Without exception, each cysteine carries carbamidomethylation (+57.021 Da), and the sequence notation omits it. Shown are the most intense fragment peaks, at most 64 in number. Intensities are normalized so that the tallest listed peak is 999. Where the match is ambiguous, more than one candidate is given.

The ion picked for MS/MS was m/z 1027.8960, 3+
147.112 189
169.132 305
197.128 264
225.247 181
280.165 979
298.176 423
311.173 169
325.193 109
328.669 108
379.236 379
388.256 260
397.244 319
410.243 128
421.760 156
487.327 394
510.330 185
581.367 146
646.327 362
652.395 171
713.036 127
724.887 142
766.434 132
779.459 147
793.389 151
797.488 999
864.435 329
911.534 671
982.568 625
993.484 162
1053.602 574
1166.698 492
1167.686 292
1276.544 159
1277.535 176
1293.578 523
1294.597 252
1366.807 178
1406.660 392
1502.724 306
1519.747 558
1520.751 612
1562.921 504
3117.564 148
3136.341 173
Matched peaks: 147.112 = y1 +K, 388.256 = y3 +LQ, 487.327 = y4 +V, 797.488 = y7 +PNV, 911.534 = y8 +N, 982.568 = y9 +A, 1053.602 = y10 +A, 1166.698 = y11 +I, 1366.807 = y13 +TV, 1562.921 = y15 +PV, 646.327 = b6, 793.389 = b7 +F, 864.435 = b8 +A, 993.484 = b9 +E, 1293.578 = b12 +NGE, 1406.660 = b13 +L, 1519.747 = b14 +I, 1276.544 = b12-NH3, 1502.724 = b14-NH3, 169.132 = int PV-CO, 197.128 = int PV, 280.165 = int PVT-H2O, 298.176 = int PVT, 311.173 = int PNV, 397.244 = int PVTV, 410.243 = int PNVV, 510.330 = int PVTVI, 581.367 = int PVTVIA, 1520.751 = b14 isotope
Candidate: IGM(+15.99)TQVFAENGELIPVTVIAANPNVVLQK (99%)
PTMs: oxidation on M3
Molecular formula: C138H229N35O42S
Precursor mass error: +2.6 ppm
Bonds covered: 16 of 28
Neutral mass: 3080.666 Da

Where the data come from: The peptides result from digestion with trypsin. Setup: Q Exactive HF, HCD.